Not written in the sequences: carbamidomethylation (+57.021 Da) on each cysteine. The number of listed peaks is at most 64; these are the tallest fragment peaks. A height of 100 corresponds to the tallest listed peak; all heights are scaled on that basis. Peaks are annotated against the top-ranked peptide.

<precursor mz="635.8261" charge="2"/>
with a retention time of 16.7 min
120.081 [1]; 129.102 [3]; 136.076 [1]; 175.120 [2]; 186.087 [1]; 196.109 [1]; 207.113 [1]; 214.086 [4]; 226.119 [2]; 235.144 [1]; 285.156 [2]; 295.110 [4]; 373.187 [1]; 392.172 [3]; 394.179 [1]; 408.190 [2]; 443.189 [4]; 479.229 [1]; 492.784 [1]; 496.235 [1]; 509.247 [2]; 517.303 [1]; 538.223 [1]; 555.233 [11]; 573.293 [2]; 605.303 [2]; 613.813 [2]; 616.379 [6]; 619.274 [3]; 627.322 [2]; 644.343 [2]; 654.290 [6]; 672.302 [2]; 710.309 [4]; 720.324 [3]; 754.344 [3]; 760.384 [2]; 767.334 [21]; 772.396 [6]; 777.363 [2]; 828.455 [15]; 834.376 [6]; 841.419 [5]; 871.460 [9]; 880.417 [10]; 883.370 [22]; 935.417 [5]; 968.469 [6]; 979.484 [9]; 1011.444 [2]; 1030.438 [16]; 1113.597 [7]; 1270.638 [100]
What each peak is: y1 (175.12) | y5 (517.30) | y6 (616.38) | y8 (828.46) | y9^2 (492.78) | y10 (1113.60) | b3 (443.19) | b6 (754.34) | b8 (968.47) | parent-NH3^2 (627.32) | parent (1270.64)
Likeliest peptide: [+27.9949]-EERPDVTLAGR - 30%

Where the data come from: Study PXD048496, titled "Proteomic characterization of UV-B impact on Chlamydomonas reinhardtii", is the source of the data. Sample from Chlamydomonas reinhardtii. Sample details: material: cells, membrane-enriched pellet; treatment: UV-B; time: 16 h; medium: High Salt Medium. Enzymatic digestion was performed using trypsin. MS used: Q Exactive HF.